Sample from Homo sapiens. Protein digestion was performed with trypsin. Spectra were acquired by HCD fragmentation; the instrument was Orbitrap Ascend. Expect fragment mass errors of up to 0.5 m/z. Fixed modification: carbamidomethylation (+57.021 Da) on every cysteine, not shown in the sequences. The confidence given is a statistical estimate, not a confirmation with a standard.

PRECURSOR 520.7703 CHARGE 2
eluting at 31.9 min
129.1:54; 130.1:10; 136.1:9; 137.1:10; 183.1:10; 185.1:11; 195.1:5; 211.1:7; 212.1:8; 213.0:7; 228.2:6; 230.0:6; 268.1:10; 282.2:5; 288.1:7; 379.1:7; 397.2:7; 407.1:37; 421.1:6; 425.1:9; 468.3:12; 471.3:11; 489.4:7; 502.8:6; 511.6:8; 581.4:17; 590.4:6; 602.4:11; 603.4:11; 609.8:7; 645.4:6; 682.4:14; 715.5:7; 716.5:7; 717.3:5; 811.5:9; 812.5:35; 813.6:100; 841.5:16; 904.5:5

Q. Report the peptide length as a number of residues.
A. Residue count: 9.

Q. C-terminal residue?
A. Lysine [K].

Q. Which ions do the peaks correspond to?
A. 137.1 y_1-H2O, 212.1 b_2-H2O, 230.0 b_2, 268.1 y_2, 282.2 y_5-H2O++, 397.2 y_3, 468.3 y_4, 581.4 y_5, 682.4 y_6, 811.5 y_7

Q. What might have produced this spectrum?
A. DNETLAELK(+8)
P(correct): 99%
Runners-up: -

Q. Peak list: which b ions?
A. b2.

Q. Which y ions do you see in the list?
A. y2, y3, y4, y5, y6 and y7.

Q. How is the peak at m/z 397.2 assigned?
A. m/z 397.2 is labelled y_3, which refers to the last 3 residues (ELK), charge 1+.

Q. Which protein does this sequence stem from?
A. Tropomodulin-3 (TMOD3, Q9NYL9), residues 281 to 289.